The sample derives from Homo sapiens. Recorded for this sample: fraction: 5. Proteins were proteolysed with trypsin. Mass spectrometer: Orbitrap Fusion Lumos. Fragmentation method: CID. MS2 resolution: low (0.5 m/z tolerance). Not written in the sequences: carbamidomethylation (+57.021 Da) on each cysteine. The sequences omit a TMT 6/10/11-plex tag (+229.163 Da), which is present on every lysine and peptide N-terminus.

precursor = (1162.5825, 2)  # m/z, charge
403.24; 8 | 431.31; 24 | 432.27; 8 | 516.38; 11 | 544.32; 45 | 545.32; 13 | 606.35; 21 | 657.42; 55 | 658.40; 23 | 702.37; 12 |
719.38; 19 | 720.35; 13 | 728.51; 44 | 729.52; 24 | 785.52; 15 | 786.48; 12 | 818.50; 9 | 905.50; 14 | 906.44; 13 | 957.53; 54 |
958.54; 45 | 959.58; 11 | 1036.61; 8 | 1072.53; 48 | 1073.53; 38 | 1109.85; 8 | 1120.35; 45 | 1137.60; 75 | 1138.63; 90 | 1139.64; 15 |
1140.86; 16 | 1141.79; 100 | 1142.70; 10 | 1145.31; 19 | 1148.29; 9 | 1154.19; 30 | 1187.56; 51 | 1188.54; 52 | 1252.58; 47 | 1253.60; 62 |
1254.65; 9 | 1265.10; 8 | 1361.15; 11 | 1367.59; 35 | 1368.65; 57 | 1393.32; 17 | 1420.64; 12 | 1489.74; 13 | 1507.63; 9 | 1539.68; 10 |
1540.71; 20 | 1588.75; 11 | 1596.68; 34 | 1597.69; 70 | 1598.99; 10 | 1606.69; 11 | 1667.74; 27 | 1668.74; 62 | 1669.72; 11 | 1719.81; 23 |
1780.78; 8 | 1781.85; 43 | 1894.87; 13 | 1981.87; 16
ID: NSLLAGGDDDTMSVISGISSR
Confidence: 0.99
Alternatives: none found
Elemental formula: C92[13C]4H163N26[15N]O37S
Intensity explained: 46%
Cleavages seen: 13 of 20
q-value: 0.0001
From protein: Cohesin subunit SA-2 (STAG2, Q8N3U4)
Protein positions: 1046-1066
Protein's organism: Homo sapiens
Stretches of unproven order: N1-S2, G7-D8, S16-R21
Interpreted peaks: 606.35 = y6 | 719.38 = y7 | 818.50 = y8 | 905.50 = y9 | 1036.61 = y10 | 1137.60 = y11 | 1252.58 = y12 | 1367.59 = y13 | 1539.68 = y15 | 1596.68 = y16 | 1667.74 = y17 | 1780.78 = y18 | 431.31 = b2 | 544.32 = b3 | 657.42 = b4 | 728.51 = b5 | 785.52 = b6 | 957.53 = b8 | 1072.53 = b9 | 1187.56 = b10 | 702.37 = y7-NH3 | 1489.74 = b13-NH3 | 1588.75 = b14-NH3 | 403.24 = a2 | 516.38 = a3 | 432.27 = b2 iso1 | 545.32 = b3 iso1 | 658.40 = b4 iso1 | 729.52 = b5 iso1 | 1073.53 = b9 iso1